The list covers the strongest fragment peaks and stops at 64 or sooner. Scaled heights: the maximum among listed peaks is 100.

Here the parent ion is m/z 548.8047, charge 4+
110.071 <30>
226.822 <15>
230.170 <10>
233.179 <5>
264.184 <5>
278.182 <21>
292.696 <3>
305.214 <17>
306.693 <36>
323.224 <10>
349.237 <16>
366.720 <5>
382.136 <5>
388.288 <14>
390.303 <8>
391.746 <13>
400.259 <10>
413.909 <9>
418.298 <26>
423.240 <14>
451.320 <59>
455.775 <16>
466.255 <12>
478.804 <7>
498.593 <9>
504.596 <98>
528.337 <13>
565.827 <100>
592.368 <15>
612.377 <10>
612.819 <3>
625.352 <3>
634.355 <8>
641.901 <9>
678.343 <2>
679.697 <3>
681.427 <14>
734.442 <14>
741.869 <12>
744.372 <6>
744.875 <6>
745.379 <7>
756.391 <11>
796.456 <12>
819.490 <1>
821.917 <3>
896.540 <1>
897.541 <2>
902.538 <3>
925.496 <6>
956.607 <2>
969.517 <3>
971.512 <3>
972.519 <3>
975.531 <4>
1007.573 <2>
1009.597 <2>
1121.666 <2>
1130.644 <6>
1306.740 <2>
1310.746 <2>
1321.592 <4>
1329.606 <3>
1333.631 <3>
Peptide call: (+304.21)-RAAELGLDHEDMVK(+304.21)
ID confidence: confident, 99%
Formula: C82[13C]14H160N22[15N]4O29S | Backbone bonds with an ion: 8 of 13 | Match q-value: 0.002 | Species: Bdellovibrio bacteriovorus
Assignments: 110.071: Imm-H, 305.214: intact tag, 366.720: b4^2, 382.136: internal-DHE, 423.240: b9^3, 451.320: y1, 466.255: b10^3, 504.596: b11^3, 565.827: b8^2, 625.352: b9-H2O^2, 634.355: b9^2, 681.427: y3, 756.391: b11^2, 796.456: y4, 821.917: b12^2, 902.538: b6, 925.496: y5, 1130.644: b8

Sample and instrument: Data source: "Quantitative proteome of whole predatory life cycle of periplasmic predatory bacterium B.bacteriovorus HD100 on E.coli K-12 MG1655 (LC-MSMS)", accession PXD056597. Biological source: Bdellovibrio bacteriovorus HD100. Sample conditions: strain: HD100 and K-12 MG1655; material: cell pellet; genotype: wild type; medium: Ca/HEPES buffer. Proteolytic enzyme: trypsin. Which instrument? Orbitrap Fusion Lumos.